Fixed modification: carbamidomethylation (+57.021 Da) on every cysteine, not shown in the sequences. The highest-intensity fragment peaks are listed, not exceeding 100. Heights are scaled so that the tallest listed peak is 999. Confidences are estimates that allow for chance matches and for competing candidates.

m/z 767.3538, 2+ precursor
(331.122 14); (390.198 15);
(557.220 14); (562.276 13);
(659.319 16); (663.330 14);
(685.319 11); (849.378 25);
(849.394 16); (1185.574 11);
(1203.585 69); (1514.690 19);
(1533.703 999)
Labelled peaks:
ion	m/z
y4	390.198
y7 +TTA	663.330
y9 +GE	849.394
y12 +PEK	1203.585
y13^2+ +N	659.319
b3 +SEN	331.122
b5 +PE	557.220
b6 +K	685.319
y12-H2O	1185.574
precursor	1533.703
Likeliest peptide: SENPEKGETTAGGEK, probability 99%
Molecular formula: C61H100N18O28 | Calculated monoisotopic mass: 1532.6954 Da | Error: -1.6 ppm | Intensity explained: 95% | Bond coverage: 6 of 14 | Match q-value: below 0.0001 | Source protein: Methyl-accepting chemotaxis protein (CCNA_00543, A0A0H3C4X3) | Position in protein: 2-16 | Precursor neutral mass: 1532.693 Da

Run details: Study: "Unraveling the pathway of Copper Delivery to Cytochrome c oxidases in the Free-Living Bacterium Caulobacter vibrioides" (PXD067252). The sample was sourced from Caulobacter vibrioides NA1000. Experimental condition: strain: NA1000; material: whole cells. Digested with trypsin. Data were collected on timsTOF Pro.